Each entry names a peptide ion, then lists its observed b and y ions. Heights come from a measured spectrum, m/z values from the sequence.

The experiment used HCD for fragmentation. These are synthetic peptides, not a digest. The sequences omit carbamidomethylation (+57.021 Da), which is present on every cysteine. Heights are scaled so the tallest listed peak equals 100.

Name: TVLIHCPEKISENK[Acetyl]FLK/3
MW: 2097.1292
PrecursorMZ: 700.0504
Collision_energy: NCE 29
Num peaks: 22
147.113 11 y1
201.123 65 b2
260.197 8 y2
314.207 31 b3
407.265 6 y3
427.292 2 b4
564.350 3 b5
574.837 3 y9^2
596.331 7 b10^2
687.885 10 y11^2
691.414 10 y5
724.381 10 b6
761.390 6 b13^2
767.900 33 y12^2
836.430 63 y13^2
892.972 100 y14^2
907.488 44 y7
949.514 73 y15^2
1020.572 17 y8
1078.571 5 b9
1374.763 18 y11
1534.793 3 y12

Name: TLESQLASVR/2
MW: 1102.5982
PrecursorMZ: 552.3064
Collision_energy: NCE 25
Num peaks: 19
175.119 6 y1
215.139 75 b2
274.187 4 y2
337.203 1 y6^2
344.182 18 b3
361.219 22 y3
380.719 1 y7^2
431.214 4 b4
432.257 33 y4
445.241 6 y8^2
501.783 5 y9^2
545.341 26 y5
559.272 4 b5
672.356 4 b6
673.399 14 y6
743.393 3 b7
760.431 54 y7
889.474 100 y8
1002.558 1 y9

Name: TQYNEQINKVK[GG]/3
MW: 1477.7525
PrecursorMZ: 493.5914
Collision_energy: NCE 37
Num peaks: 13
230.114 100 b2
261.156 42 y1
360.224 43 y2
393.177 17 b3
486.777 1 y7^2
488.319 31 y3
507.220 16 b4
602.362 34 y4
636.262 13 b5
715.446 13 y5
764.321 2 b6
843.505 2 y6
972.547 5 y7

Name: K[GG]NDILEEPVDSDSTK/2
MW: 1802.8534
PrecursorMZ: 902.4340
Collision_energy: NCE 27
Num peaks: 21
147.113 4 y1
248.160 2 y2
335.193 10 y3
357.188 14 b2
450.219 4 y4
472.215 17 b3
537.251 15 y5
585.299 37 b4
652.278 18 y6
698.383 24 b5
827.426 20 b6
848.400 100 y8
956.468 33 b7
977.442 36 y9
1106.485 54 y10
1152.589 4 b9
1219.569 75 y11
1267.616 4 b10
1332.653 16 y12
1447.680 24 y13
1561.723 7 y14

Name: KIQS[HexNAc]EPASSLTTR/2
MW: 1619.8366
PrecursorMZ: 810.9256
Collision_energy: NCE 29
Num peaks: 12
175.119 2 y1
242.186 9 b2
370.245 9 b3
377.214 2 y3
416.730 2 y8^2
490.298 2 y4
577.330 3 y5
664.362 3 y6
832.452 100 y8
961.495 13 y9
1251.606 5 y10
1379.665 3 y11

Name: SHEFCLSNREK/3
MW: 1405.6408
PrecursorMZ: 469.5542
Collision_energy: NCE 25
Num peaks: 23
147.113 5 y1
225.098 48 b2
273.653 1 y4^2
317.169 6 y5^2
331.124 7 b5^2
354.141 10 b3
373.711 3 y6^2
387.666 1 b6^2
431.182 3 b7^2
432.257 1 y3
453.727 8 y7^2
501.209 8 b4
527.261 20 y8^2
546.299 16 y4
566.254 3 b9^2
591.782 100 y9^2
630.775 13 b10^2
633.331 40 y5
660.312 5 y10^2
661.240 23 b5
746.416 10 y6
774.324 5 b6
906.446 2 y7

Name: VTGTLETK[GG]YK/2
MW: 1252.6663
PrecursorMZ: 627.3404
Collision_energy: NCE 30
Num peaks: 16
147.113 11 y1
201.123 46 b2
258.145 4 b3
310.176 11 y2
359.193 9 b4
448.248 6 y6^2
498.772 5 y7^2
527.282 8 y8^2
552.314 16 y3
577.806 16 y9^2
653.362 49 y4
782.404 64 y5
895.488 50 y6
996.536 17 y7
1053.557 100 y8
1154.605 25 y9

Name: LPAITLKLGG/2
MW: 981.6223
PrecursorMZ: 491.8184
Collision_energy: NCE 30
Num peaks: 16
133.061 2 y2
211.144 14 b2
246.145 3 y3
282.181 20 b3
369.250 3 b7^2
374.240 6 y4
395.265 4 b4
425.792 2 b8^2
435.276 100 y9^2
487.324 7 y5
496.313 3 b5
588.372 24 y6
701.456 17 y7
737.492 4 b7
772.493 23 y8
869.545 7 y9

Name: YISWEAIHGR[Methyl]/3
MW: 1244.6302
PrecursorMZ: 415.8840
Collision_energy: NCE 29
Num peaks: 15
189.135 19 y1
192.111 11 y3^2
246.156 30 y2
248.653 3 y4^2
277.155 14 b2
284.172 4 y5^2
348.693 12 y6^2
383.215 52 y3
441.733 16 y7^2
485.249 33 y8^2
496.299 42 y4
567.336 69 y5
696.379 100 y6
882.458 7 y7
969.490 4 y8